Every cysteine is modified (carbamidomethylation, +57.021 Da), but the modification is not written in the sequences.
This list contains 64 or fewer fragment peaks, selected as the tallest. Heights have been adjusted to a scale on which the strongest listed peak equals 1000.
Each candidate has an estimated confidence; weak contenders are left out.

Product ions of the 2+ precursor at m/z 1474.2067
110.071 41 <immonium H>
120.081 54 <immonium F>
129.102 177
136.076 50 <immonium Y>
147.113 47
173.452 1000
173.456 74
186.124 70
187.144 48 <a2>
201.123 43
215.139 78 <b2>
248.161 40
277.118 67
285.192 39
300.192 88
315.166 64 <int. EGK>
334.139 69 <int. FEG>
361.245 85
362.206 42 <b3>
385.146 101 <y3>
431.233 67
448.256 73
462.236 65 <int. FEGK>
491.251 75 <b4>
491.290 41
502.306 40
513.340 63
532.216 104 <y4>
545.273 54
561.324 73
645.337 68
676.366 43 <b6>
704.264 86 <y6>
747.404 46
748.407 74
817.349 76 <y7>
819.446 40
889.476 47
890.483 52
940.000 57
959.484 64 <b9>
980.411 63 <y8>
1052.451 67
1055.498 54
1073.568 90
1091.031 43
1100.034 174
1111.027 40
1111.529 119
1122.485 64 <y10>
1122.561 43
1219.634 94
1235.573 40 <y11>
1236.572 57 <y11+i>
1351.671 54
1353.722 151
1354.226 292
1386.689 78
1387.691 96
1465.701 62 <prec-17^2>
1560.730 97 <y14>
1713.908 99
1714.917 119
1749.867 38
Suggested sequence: TIFEGKPADAIQ(deam)DPEVIAAYLGDFHND
Confidence in the match: tentative
Runners-up: TIFEGKPADAIQDPEVIAAYLGDFHND selected as M+1 (tentative)
The extra dalton could be deamidation or an isotope peak.
Organism: Sulfurospirillum multivorans; Precursor neutral mass: 2946.399 Da

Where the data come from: Species in the dataset: Sulfurospirillum multivorans and Sulfurospirillum cavolei NBRC 109482. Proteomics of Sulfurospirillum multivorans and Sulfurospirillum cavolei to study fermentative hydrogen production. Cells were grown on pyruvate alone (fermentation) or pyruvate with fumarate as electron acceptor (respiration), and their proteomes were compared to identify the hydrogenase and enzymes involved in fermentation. Recorded for this sample: material: cells; extract: crude extract, short SDS gel cleanup. Protease for the digest: trypsin. Tandem mass spectra were obtained on Orbitrap Fusion by means of HCD fragmentation.